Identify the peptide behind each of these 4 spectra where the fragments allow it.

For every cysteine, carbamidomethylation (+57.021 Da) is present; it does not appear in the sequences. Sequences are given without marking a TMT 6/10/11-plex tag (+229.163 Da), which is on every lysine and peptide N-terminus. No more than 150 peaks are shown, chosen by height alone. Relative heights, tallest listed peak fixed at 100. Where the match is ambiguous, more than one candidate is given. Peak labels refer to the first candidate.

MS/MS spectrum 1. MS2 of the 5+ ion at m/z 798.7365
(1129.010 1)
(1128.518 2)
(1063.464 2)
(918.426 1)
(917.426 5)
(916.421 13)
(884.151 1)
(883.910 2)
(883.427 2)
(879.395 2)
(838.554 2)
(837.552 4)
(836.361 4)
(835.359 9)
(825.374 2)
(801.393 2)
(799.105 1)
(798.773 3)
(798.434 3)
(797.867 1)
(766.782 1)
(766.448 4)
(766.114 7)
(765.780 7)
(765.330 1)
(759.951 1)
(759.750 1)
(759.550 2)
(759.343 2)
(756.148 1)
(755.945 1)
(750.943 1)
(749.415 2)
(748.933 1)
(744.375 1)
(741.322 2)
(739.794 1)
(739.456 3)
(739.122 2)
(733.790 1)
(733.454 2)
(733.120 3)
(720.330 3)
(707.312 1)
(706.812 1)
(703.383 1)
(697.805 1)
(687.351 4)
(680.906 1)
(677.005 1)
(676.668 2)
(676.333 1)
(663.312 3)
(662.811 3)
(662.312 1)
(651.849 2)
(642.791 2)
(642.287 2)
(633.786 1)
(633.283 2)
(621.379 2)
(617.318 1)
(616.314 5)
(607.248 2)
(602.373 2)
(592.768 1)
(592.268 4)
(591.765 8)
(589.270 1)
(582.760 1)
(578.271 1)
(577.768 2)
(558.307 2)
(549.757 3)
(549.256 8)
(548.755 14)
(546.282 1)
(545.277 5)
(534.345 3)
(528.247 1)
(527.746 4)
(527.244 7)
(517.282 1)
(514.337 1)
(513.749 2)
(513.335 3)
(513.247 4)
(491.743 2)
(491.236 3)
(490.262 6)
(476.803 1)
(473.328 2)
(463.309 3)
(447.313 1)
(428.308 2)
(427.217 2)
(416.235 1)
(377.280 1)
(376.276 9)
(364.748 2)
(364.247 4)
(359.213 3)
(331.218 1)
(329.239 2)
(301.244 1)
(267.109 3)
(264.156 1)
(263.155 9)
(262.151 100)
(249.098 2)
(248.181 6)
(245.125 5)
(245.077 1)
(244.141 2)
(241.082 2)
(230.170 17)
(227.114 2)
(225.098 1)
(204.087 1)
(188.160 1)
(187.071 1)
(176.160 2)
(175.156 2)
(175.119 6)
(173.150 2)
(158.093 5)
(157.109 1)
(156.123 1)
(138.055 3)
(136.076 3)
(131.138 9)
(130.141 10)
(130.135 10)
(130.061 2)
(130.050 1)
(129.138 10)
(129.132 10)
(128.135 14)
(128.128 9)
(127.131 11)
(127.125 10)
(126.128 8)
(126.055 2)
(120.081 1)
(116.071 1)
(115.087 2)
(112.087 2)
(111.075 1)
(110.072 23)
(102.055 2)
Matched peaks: no ion series assigned
Peptide: no confident match

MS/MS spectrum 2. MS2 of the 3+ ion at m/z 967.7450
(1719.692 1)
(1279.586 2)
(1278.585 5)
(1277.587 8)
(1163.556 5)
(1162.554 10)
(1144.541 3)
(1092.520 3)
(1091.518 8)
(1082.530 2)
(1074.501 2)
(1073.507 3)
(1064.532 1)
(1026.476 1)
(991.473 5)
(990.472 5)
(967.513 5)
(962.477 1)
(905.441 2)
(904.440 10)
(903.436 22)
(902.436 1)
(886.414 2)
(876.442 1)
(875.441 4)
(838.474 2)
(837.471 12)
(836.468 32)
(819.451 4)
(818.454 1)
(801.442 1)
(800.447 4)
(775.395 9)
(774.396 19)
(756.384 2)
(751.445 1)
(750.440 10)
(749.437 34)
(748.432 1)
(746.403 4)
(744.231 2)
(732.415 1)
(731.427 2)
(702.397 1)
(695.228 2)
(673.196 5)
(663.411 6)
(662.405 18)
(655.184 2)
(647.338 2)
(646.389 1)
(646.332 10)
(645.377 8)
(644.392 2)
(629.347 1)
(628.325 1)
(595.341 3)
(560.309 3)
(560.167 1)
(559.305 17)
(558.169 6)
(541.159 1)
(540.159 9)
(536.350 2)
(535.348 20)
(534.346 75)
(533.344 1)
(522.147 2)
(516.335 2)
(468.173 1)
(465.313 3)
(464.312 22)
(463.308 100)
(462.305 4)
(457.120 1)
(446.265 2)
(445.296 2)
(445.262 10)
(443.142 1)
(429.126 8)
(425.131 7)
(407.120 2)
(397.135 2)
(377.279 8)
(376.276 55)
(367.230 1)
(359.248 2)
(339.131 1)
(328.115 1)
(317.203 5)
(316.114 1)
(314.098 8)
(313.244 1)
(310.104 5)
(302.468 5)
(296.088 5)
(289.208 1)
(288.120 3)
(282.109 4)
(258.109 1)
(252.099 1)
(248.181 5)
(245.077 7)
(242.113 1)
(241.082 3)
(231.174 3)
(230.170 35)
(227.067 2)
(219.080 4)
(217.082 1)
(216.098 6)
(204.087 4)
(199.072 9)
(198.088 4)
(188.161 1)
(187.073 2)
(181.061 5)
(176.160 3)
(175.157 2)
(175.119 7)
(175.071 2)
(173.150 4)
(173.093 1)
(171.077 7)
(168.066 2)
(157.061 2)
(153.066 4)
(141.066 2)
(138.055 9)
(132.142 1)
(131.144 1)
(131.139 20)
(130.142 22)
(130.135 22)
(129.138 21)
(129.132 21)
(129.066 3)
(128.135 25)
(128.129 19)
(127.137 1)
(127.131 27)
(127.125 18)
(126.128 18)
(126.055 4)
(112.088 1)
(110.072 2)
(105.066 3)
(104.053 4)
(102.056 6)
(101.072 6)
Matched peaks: no ion series assigned
Peptide: none found

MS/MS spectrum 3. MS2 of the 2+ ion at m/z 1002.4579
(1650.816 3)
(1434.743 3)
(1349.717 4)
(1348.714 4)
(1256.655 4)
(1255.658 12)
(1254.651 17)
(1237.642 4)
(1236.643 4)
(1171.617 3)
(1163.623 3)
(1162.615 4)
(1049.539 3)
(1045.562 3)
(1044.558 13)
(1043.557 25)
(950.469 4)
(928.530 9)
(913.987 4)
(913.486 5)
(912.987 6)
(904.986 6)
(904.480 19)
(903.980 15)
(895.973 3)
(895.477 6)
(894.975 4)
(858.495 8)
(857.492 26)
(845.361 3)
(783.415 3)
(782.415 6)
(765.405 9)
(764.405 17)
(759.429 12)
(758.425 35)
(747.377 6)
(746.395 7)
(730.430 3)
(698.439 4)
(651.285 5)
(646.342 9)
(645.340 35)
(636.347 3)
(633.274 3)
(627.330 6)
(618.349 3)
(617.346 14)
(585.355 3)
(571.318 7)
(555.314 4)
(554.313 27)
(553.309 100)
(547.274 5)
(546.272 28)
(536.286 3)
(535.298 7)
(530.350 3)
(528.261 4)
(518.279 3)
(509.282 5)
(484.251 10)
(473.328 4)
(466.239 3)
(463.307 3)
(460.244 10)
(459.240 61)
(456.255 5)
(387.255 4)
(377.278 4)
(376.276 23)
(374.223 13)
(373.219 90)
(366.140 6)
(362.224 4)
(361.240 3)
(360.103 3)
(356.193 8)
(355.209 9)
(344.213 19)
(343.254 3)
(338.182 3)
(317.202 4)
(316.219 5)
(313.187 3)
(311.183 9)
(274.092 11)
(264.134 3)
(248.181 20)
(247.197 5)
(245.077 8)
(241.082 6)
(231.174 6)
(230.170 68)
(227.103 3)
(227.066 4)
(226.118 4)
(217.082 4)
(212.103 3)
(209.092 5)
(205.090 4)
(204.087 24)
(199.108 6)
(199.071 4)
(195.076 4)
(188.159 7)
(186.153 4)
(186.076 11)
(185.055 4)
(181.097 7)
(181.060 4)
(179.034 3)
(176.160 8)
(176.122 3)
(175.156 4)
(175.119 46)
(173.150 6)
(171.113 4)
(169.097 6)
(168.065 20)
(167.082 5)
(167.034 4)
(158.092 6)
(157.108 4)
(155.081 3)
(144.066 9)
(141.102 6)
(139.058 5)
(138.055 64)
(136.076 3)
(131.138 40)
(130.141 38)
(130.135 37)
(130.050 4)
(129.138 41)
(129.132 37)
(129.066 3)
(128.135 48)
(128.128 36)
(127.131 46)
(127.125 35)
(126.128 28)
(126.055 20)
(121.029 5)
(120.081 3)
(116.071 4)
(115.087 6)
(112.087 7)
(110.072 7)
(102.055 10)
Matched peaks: no ion series assigned
Peptide: unidentified

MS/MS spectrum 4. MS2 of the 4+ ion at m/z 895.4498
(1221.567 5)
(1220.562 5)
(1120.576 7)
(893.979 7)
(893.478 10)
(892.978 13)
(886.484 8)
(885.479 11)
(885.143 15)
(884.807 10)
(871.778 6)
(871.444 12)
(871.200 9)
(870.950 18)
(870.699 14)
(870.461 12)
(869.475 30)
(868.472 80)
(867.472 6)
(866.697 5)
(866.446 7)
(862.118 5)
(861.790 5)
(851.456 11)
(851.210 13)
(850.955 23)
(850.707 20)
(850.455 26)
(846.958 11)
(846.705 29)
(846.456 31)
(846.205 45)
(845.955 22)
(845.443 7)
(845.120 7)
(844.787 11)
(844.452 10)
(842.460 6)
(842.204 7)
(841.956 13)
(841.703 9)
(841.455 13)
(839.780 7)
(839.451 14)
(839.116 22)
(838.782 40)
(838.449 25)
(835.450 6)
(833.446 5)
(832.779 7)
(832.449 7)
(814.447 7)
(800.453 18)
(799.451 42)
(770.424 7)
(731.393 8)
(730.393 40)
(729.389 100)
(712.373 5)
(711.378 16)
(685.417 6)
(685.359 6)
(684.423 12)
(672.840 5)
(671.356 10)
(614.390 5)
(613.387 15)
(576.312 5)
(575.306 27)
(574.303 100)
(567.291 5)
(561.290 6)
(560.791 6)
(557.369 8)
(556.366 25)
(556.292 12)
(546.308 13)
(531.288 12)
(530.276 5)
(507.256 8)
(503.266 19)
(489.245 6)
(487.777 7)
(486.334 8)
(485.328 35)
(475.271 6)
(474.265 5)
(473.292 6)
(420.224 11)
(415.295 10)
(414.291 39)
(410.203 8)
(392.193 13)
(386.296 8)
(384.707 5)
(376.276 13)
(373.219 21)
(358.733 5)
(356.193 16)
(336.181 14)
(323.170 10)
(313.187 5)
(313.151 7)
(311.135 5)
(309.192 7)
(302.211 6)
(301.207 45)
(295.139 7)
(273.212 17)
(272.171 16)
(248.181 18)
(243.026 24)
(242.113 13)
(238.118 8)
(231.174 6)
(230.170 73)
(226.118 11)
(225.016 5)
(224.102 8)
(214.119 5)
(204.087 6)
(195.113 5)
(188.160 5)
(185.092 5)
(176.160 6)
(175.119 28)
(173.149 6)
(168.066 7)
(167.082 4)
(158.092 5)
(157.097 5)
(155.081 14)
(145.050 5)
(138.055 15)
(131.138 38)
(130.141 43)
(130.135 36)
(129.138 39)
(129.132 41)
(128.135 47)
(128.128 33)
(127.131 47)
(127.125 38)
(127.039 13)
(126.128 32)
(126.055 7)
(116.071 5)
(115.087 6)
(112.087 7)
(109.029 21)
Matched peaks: no ion series assigned
Peptide: unidentified

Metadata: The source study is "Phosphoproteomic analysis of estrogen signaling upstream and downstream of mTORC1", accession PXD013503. The analysed material came from Homo sapiens. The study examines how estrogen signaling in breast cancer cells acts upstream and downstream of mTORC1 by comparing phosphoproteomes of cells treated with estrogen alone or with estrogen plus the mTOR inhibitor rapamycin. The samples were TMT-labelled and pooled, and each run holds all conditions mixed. Spectra from Q Exactive.